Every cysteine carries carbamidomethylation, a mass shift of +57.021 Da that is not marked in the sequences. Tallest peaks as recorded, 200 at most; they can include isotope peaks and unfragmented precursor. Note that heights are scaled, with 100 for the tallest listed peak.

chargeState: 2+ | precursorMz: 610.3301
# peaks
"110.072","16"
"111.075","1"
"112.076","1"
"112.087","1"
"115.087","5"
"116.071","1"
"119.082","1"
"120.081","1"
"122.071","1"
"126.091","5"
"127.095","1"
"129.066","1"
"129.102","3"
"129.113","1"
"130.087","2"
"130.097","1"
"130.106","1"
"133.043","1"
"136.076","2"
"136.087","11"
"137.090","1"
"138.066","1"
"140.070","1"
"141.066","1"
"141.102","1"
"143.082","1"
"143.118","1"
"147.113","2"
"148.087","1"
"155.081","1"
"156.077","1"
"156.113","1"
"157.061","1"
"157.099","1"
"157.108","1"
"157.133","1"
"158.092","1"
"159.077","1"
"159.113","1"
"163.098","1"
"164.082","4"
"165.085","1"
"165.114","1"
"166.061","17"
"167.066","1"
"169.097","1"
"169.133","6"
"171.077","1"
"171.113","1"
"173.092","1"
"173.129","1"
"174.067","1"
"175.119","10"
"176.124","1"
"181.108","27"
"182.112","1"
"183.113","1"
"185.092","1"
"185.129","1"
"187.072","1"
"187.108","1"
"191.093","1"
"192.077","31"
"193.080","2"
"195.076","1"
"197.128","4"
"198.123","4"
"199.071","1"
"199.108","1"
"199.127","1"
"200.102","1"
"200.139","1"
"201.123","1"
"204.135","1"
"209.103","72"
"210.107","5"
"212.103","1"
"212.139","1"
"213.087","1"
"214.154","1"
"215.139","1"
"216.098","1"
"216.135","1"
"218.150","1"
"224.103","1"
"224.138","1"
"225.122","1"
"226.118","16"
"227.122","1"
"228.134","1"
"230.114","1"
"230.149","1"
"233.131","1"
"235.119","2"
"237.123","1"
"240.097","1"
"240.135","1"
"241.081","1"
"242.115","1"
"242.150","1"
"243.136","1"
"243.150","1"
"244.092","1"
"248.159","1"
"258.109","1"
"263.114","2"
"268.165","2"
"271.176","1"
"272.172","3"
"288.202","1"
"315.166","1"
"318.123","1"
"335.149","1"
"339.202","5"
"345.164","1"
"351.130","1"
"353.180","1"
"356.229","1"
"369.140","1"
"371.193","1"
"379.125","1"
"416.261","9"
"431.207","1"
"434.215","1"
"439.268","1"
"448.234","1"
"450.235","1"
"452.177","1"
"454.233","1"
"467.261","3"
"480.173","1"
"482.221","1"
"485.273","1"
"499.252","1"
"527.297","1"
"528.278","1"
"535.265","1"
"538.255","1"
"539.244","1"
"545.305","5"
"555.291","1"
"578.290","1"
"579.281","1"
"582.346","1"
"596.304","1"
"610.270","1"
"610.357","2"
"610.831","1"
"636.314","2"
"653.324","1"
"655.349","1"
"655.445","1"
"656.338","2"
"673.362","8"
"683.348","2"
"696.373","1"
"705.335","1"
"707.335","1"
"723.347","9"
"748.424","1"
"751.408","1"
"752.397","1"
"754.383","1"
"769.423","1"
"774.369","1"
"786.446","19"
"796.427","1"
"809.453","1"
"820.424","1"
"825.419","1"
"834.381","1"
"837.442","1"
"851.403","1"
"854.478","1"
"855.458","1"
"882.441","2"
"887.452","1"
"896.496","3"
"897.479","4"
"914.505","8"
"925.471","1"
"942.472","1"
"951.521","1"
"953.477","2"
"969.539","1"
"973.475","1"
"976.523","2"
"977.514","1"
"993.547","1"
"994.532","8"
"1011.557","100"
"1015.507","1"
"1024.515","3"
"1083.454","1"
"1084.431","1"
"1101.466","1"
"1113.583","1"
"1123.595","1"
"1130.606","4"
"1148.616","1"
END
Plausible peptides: {"AHPQLQEGALR": "99%"}
Modifications: none | Chemical formula: C52H86N18O16 | Calculated monoisotopic mass: 1218.6469 Da | Precursor mass error: -1.0 ppm | Intensity explained: 66% | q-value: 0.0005 | Measured neutral mass: 1218.646 Da | Order not shown by the fragments: G8-A9
Labelled peaks:
ion	m/z
immonium H	110.072
immonium H isotope	111.075
immonium R-NH3	112.087
int. GA	129.066
immonium R	129.113
y1-H2O	157.108
int. AL-CO	157.133
y1-NH3	158.092
int. EG-CO	159.077
y1	175.119
y1 isotope	176.124
a2	181.108
a2 isotope	182.112
int. AL	185.129
int. EG	187.072
b2-H2O	191.093
int. PQ-CO	198.123
int. PQ-CO isotope	199.127
b2	209.103
b2 isotope	210.107
int. QL-CO	214.154
int. PQ	226.118
int. PQ isotope	227.122
int. QE-CO	230.114
int. HP	235.119
int. QE-H2O	240.097
int. QL	242.150
int. QE	258.109
y2-NH3	271.176
y2	288.202
int. PQL	339.202
int. LQE-H2O	353.180
int. LQE	371.193
y4	416.261
b4	434.215
int. PQLQ	467.261
int. QLQE	499.252
y5-H2O	527.297
y5-NH3	528.278
y5	545.305
int. PQLQE	596.304
int. PQLQEG	653.324
y6-H2O	655.349
y6-NH3	656.338
y6	673.362
y7-NH3	769.423
y7	786.446
y8-H2O	896.496
y8-NH3	897.479
y8	914.505
y9-H2O	993.547
y9-NH3	994.532
y9	1011.557
y10-H2O	1130.606
y10	1148.616

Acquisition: Species in the dataset: Spodoptera frugiperda and Trichoplusia ni. Enzymatic digestion was performed using trypsin. The software merged each recognised isotope cluster into one peak at charge 1.